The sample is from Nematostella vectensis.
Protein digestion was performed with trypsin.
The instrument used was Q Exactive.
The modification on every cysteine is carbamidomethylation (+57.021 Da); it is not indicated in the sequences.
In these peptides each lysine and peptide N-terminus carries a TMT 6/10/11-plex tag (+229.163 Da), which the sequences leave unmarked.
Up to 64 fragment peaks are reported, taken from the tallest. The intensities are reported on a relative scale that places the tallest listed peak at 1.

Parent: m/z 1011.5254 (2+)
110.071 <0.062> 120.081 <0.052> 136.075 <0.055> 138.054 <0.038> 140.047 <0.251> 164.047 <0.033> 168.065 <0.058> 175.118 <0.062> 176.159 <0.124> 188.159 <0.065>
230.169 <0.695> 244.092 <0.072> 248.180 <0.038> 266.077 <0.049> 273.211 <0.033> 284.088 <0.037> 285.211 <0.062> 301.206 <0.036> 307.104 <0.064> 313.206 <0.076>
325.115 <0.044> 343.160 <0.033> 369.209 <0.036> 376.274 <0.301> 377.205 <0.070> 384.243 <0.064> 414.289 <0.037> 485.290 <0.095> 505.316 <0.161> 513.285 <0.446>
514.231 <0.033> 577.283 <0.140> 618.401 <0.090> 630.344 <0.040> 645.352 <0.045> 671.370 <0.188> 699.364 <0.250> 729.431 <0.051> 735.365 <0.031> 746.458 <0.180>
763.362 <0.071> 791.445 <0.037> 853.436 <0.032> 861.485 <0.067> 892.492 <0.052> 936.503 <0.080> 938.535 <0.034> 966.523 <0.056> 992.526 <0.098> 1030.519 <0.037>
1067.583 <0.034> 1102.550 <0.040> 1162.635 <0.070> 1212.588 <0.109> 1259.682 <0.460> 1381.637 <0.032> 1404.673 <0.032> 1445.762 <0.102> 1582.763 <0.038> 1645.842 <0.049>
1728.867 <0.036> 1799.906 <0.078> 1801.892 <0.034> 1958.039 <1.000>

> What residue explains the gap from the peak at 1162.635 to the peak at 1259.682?
Gap of 97.047 observed, consistent with residue mass 97.053 for proline (P).

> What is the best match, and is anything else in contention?
M[+15.9949]AEWPGLMDQLEK (very strong)

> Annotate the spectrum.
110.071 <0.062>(unknown) 120.081 <0.052>(unknown) 136.075 <0.055>(unknown) 138.054 <0.038>(unknown) 140.047 <0.251>(unknown) 164.047 <0.033>(unknown) 168.065 <0.058>(unknown) 175.118 <0.062>(unknown) 176.159 <0.124>(unknown) 188.159 <0.065>(unknown)
230.169 <0.695>(intact tag) 244.092 <0.072>(unknown) 248.180 <0.038>(unknown) 266.077 <0.049>(unknown) 273.211 <0.033>(unknown) 284.088 <0.037>(unknown) 285.211 <0.062>(unknown) 301.206 <0.036>(unknown) 307.104 <0.064>(unknown) 313.206 <0.076>(unknown)
325.115 <0.044>(unknown) 343.160 <0.033>(unknown) 369.209 <0.036>(unknown) 376.274 <0.301>(y1) 377.205 <0.070>(b1) 384.243 <0.064>(b2-64) 414.289 <0.037>(unknown) 485.290 <0.095>(unknown) 505.316 <0.161>(y2) 513.285 <0.446>(b3-64)
514.231 <0.033>(PGLMD internal) 577.283 <0.140>(b3) 618.401 <0.090>(y3) 630.344 <0.040>(y9(2+)) 645.352 <0.045>(unknown) 671.370 <0.188>(unknown) 699.364 <0.250>(b4-64) 729.431 <0.051>(y4-17) 735.365 <0.031>(a4) 746.458 <0.180>(y4)
763.362 <0.071>(b4) 791.445 <0.037>(unknown) 853.436 <0.032>(b6-64) 861.485 <0.067>(y5) 892.492 <0.052>(unknown) 936.503 <0.080>(unknown) 938.535 <0.034>(unknown) 966.523 <0.056>(b7-64) 992.526 <0.098>(y6) 1030.519 <0.037>(b7)
1067.583 <0.034>(unknown) 1102.550 <0.040>(unknown) 1162.635 <0.070>(y8) 1212.588 <0.109>(b9-64) 1259.682 <0.460>(y9) 1381.637 <0.032>(unknown) 1404.673 <0.032>(unknown) 1445.762 <0.102>(y10) 1582.763 <0.038>(b12-64) 1645.842 <0.049>(y12)
1728.867 <0.036>(unknown) 1799.906 <0.078>(unknown) 1801.892 <0.034>(unknown) 1958.039 <1.000>(unknown)

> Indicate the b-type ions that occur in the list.
b1, b3, b4 and b7.

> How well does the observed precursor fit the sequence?
By calculation the m/z is 1011.5257, which means an error of -0.3 ppm.

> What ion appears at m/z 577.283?
The peak at m/z 577.283 is b3: the first 3 residues (MAE), charge 1+.